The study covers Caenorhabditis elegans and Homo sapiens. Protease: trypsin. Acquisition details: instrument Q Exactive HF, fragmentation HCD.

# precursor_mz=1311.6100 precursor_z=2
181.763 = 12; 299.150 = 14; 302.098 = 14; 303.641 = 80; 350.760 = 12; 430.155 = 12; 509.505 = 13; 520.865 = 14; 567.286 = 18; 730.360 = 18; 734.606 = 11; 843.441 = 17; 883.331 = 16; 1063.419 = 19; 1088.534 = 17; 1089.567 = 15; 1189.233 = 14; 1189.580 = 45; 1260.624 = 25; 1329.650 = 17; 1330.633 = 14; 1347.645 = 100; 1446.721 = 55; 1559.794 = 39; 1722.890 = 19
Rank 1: DGEQLENNYLVSATGSTLYTQYR
Probability correct: 99%
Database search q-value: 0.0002
Organism: Homo sapiens
Fragment assignments:
302.098: b3
430.155: b4
567.286: y4
730.360: y5
843.441: y6
883.331: b8-NH3
1063.419: b9
1088.534: y9
1189.580: y10
1260.624: y11
1329.650: y12-H2O
1330.633: y12-NH3
1347.645: y12
1446.721: y13
1559.794: y14
1722.890: y15